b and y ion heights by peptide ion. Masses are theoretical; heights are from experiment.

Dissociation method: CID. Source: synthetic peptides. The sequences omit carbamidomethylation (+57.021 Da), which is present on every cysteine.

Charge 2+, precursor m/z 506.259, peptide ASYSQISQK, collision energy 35
147.113 (51) y(1)
159.076 (51) b(2)
275.171 (102) y(2)
322.140 (51) b(3)
362.203 (743) y(3)
409.172 (128) b(4)
427.224 (999) y(7) 2+
470.740 (384) y(8) 2+
475.287 (666) y(4)
537.230 (179) b(5)
603.346 (282) y(5)
650.314 (435) b(6)
690.378 (692) y(6)
737.346 (128) b(7)
853.441 (461) y(7)
865.405 (359) b(8)
940.473 (51) y(8)

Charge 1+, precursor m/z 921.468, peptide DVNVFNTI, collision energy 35
329.146 (40) b(3)
428.214 (170) b(4)
494.261 (100) y(4)
575.282 (290) b(5)
593.329 (90) y(5)
689.325 (270) b(6)
707.372 (90) y(6)
790.373 (999) b(7)
806.441 (30) y(7)

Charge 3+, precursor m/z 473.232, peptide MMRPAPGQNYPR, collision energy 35
175.119 (20) y(1)
258.625 (20) b(4) 2+
263.088 (50) b(2)
272.172 (230) y(2)
275.143 (40) y(4) 2+
294.143 (60) b(5) 2+
339.172 (90) y(5) 2+
342.670 (150) b(6) 2+
371.180 (150) b(7) 2+
416.209 (879) y(7) 2+
419.189 (120) b(3)
435.235 (999) y(3)
451.728 (100) y(8) 2+
492.231 (230) b(9) 2+
500.254 (100) y(9) 2+
516.242 (20) b(4)
549.278 (599) y(4)
573.763 (250) b(10) 2+
578.305 (430) y(10) 2+
587.279 (669) b(5)
622.289 (20) b(11) 2+
643.825 (539) y(11) 2+
677.337 (90) y(5)
734.358 (110) y(6)
741.353 (120) b(7)
831.411 (40) y(7)
869.412 (50) b(8)

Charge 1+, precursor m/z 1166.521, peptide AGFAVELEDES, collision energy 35
446.240 (30) b(5)
575.282 (70) b(6)
592.246 (20) y(5)
688.366 (130) b(7)
721.289 (50) y(6)
817.409 (270) b(8)
820.357 (40) y(7)
891.394 (30) y(8)
932.436 (270) b(9)
1038.463 (20) y(9)
1061.479 (999) b(10)

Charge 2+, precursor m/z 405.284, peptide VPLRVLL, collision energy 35
132.102 (30) y(1)
197.128 (50) b(2)
245.186 (20) y(2)
310.213 (10) b(3)
339.737 (240) b(6) 2+
355.750 (999) y(6) 2+
466.314 (20) b(4)
500.355 (20) y(4)
565.382 (50) b(5)
613.440 (170) y(5)
678.466 (150) b(6)
710.492 (130) y(6)

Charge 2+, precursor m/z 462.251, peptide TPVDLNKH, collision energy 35
156.077 (674) y(1)
199.108 (125) b(2)
284.172 (25) y(2)
298.176 (175) b(3)
313.666 (25) y(5) 2+
363.201 (575) y(6) 2+
384.716 (37) b(7) 2+
398.215 (100) y(3)
411.727 (999) y(7) 2+
413.203 (237) b(4)
511.299 (200) y(4)
526.287 (150) b(5)
626.326 (412) y(5)
640.330 (150) b(6)
725.394 (425) y(6)
768.425 (787) b(7)
822.447 (25) y(7)

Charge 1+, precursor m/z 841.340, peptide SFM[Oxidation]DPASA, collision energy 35
345.177 (270) y(4)
382.143 (10) b(3)
460.204 (100) y(5)
497.170 (110) b(4)
594.223 (40) b(5)
607.239 (140) y(6)
665.260 (390) b(6)
752.292 (999) b(7)

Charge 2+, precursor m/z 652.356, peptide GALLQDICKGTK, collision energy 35
242.150 (390) b(3)
248.160 (30) y(2)
305.182 (180) y(3)
353.699 (50) y(6) 2+
355.234 (180) b(4)
433.277 (100) y(4)
475.242 (110) y(8) 2+
483.293 (50) b(5)
500.268 (10) b(9) 2+
531.784 (729) y(9) 2+
579.303 (100) b(11) 2+
588.326 (729) y(10) 2+
593.308 (340) y(5)
598.320 (130) b(6)
623.845 (90) y(11) 2+
706.392 (490) y(6)
711.404 (90) b(7)
821.419 (999) y(7)
871.434 (60) b(8)
949.477 (979) y(8)
999.529 (50) b(9)
1056.551 (80) b(10)
1062.561 (320) y(9)
1157.598 (210) b(11)
1175.645 (80) y(10)

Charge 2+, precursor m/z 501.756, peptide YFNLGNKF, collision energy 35
166.086 (140) y(1)
294.181 (50) y(2)
311.139 (320) b(2)
346.690 (10) y(6) 2+
408.224 (50) y(3)
419.216 (430) b(7) 2+
420.224 (60) y(7) 2+
425.182 (260) b(3)
465.246 (519) y(4)
538.266 (160) b(4)
578.330 (240) y(5)
595.287 (30) b(5)
692.373 (999) y(6)
709.330 (60) b(6)
837.425 (230) b(7)
839.441 (80) y(7)

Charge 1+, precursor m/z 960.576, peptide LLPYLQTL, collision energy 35
361.208 (20) y(3)
474.292 (20) y(4)
487.292 (50) b(4)
600.376 (140) b(5)
728.434 (230) b(6)
734.408 (999) y(6)
829.482 (220) b(7)
847.492 (20) y(7)

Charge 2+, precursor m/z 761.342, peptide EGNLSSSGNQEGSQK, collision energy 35
275.171 (30) y(2)
301.114 (110) b(3)
362.203 (70) y(3)
395.688 (210) y(7) 2+
414.198 (90) b(4)
419.225 (280) y(4)
501.230 (90) b(5)
548.267 (250) y(5)
588.262 (30) b(6)
611.289 (70) y(12) 2+
668.310 (70) y(13) 2+
675.294 (40) b(7)
676.326 (140) y(6)
696.821 (40) y(14) 2+
732.316 (10) b(8)
790.369 (120) y(7)
846.359 (20) b(9)
847.390 (460) y(8)
934.422 (549) y(9)
974.417 (60) b(10)
1021.454 (939) y(10)
1103.460 (90) b(11)
1108.487 (999) y(11)
1160.481 (40) b(12)
1221.571 (80) y(12)
1247.513 (30) b(13)
1375.572 (50) b(14)

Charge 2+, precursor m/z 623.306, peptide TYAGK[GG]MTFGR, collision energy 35
232.140 (110) y(2)
265.118 (240) b(2)
318.161 (30) b(5) 2+
336.155 (110) b(3)
379.209 (210) y(3)
393.177 (30) b(4)
427.221 (50) y(6) 2+
434.205 (60) b(7) 2+
455.732 (100) y(7) 2+
480.257 (320) y(4)
491.250 (999) y(8) 2+
572.782 (110) y(9) 2+
611.297 (450) y(5)
635.315 (130) b(5)
766.355 (150) b(6)
853.435 (120) y(6)
867.403 (120) b(7)
910.456 (500) y(7)
981.493 (699) y(8)
1014.471 (110) b(8)
1071.493 (40) b(9)